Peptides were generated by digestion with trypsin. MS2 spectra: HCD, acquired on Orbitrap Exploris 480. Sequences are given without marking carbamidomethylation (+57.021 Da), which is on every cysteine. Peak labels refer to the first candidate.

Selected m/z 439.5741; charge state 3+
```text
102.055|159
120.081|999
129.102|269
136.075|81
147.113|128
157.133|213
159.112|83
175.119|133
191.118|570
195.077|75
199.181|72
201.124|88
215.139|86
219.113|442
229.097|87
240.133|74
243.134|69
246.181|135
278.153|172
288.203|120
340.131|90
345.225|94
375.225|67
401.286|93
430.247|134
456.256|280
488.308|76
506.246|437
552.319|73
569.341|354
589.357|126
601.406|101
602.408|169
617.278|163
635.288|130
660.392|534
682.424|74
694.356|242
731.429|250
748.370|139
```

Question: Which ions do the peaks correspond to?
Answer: 147.113 y1 +K | 278.153 y2 +M | 506.246 y4 +PM | 635.288 y5 +E | 748.370 y6 +L | 456.256 b5 | 569.341 b6 +L | 682.424 b7 +L | 129.102 y1-H2O | 617.278 y5-H2O | 240.133 b3-NH3 | 120.081 b3-H2O++ | 552.319 b6-NH3 | 102.055 imm E

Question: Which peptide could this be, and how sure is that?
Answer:
1) KAGAQLLEPMMK | secure, 99%

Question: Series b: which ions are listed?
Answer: b5, b6 and b7.